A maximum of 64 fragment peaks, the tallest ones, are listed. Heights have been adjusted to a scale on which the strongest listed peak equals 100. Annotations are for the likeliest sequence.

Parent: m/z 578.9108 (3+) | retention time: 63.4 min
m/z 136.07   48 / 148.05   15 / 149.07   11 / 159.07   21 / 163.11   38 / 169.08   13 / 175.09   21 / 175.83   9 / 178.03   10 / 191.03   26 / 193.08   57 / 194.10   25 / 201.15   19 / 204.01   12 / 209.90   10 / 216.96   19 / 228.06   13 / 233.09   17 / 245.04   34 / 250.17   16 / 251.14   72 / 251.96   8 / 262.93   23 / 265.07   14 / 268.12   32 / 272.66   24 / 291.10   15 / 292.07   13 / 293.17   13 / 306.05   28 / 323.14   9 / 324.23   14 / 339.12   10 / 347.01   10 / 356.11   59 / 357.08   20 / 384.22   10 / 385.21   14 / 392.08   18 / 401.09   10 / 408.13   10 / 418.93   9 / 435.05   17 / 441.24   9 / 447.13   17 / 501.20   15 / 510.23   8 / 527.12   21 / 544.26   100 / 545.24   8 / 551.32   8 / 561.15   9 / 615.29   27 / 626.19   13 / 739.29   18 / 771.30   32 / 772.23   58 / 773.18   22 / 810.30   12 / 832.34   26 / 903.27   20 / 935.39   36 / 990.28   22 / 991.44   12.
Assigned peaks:
m/z 175.09: y1
m/z 447.13: y4
m/z 544.26: y5
m/z 615.29: y6
m/z 191.03: b1
m/z 306.05: b2
m/z 435.05: b3
m/z 903.27: b7
m/z 163.11: a1
m/z 832.34: y8 or b6
m/z 136.07: Y immonium
m/z 545.24: y5 iso1
Putative IDs:
#1 [Carbamyl]-FDEYFSAGC[Carbamidomethyl]APGSQR (confidence 0.80)

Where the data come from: Digestion: trypsin. Precursor fragmentation: HCD. Fragment tolerance: 0.5 m/z.